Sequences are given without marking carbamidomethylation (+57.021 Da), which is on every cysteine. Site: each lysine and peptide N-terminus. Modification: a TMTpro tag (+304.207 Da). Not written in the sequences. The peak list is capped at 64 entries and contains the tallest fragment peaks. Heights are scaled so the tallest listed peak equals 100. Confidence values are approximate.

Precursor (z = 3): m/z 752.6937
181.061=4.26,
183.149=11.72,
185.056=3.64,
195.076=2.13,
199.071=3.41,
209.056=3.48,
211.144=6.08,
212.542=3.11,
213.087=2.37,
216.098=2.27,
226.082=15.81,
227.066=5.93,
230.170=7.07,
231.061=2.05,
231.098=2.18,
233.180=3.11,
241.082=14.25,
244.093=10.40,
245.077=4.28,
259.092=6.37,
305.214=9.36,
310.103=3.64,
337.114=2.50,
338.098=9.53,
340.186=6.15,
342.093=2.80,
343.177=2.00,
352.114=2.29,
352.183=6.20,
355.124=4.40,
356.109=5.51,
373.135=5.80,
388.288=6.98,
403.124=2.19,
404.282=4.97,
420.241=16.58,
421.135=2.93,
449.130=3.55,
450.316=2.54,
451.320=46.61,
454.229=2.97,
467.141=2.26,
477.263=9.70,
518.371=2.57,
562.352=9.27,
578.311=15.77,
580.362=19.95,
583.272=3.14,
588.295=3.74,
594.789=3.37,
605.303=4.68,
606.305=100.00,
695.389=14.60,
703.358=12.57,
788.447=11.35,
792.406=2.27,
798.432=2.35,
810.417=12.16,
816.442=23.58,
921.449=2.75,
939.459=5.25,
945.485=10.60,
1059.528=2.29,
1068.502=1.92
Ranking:
- DGEPIENEEEDDEK (prob. 99%)
Precursor mass error: +0.8 ppm; Intensity explained: 81%; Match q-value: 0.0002; Protein match: Neural cell adhesion molecule 1 (Ncam1, P13596); Species: Rattus norvegicus
Peak annotations:
| m/z | ion |
|---|---|
| 183.149 | internal-PI-CO |
| 211.144 | internal-PI |
| 216.098 | internal-EN-CO |
| 226.082 | internal-EN-H2O |
| 227.066 | internal-ED-H2O |
| 231.061 | internal-DD |
| 231.098 | internal-EE-CO |
| 241.082 | internal-EE-H2O |
| 244.093 | internal-EN |
| 245.077 | internal-ED |
| 259.092 | internal-EE |
| 305.214 | whole tag |
| 340.186 | internal-EPI |
| 355.124 | internal-ENE-H2O |
| 373.135 | internal-ENE |
| 420.241 | b1+ |
| 451.320 | y1+ |
| 454.229 | internal-PIEN |
| 477.263 | b2+ |
| 562.352 | y2-H2O+ |
| 578.311 | a3+ |
| 580.362 | y2+ |
| 583.272 | internal-PIENE |
| 588.295 | b3-H2O+ |
| 606.305 | b3+ |
| 695.389 | y3+ |
| 703.358 | b4+ |
| 788.447 | a5+ |
| 792.406 | y4-H2O+ |
| 798.432 | b5-H2O+ |
| 810.417 | y4+ |
| 816.442 | b5+ |
| 921.449 | y5-H2O+ |
| 939.459 | y5+ |
| 945.485 | b6+ |
| 1059.528 | b7+ |
| 1068.502 | y6+ |

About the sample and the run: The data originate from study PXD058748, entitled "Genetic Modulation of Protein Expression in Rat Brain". The sample material stems from Rattus norvegicus. The peptides come from proteins digested with trypsin. Acquisition: HCD on Orbitrap Fusion.